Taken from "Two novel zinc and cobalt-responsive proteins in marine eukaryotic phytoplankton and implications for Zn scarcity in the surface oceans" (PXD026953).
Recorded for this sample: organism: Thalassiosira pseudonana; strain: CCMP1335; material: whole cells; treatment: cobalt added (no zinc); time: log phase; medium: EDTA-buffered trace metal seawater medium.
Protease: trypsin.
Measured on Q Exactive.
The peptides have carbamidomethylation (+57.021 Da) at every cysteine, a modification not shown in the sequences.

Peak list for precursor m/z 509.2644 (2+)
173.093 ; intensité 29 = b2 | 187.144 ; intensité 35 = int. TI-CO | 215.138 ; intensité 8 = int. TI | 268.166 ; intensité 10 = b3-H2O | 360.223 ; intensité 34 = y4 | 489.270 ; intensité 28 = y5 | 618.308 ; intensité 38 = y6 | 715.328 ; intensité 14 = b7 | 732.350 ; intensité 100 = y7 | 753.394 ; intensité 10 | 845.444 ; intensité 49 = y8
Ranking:
* ATINEEGGVK: 99%
Formula: C42H72N12O17; Calculated mass: 1016.5138 Da; Cleavages seen: 6 of 9; From protein: Prolyl 4-hydroxylase alpha subunit domain-containing protein (THAPSDRAFT_3110, B8BWU6); Protein positions: 2-11; Neutral mass: 1016.514 Da; Order not shown by the fragments: A1-T2, G8-K10